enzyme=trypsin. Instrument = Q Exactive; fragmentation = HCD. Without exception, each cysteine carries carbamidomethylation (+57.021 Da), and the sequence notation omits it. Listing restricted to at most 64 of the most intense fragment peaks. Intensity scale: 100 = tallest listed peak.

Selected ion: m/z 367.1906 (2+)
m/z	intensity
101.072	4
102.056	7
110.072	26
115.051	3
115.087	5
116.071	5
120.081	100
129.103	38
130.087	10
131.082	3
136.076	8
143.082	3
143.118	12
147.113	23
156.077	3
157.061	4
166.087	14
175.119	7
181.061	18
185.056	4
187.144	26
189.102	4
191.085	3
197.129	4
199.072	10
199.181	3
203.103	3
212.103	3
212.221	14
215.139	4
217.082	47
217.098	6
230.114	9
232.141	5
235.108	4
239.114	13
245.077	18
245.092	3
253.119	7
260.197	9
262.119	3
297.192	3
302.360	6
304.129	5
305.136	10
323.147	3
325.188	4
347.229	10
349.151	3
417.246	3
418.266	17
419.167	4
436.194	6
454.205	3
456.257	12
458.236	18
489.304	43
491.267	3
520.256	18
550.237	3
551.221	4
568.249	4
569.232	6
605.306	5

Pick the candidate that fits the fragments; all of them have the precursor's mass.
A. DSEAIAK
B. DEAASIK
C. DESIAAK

Choice B, DEAASIK. Series b and y, matched ions: 1 for A, 6 for B and 3 for C.

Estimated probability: 98%
Identified fragments:
- y1, 147.113
- y2, 260.197
- y3, 347.229
- y4, 418.266
- y5, 489.304
- b2, 245.077
- y1-H2O, 129.103
- y1-NH3, 130.087
- a2, 217.082
- int(AAS-H2O), 212.103
- int(AAS), 230.114
- immonium E, 102.056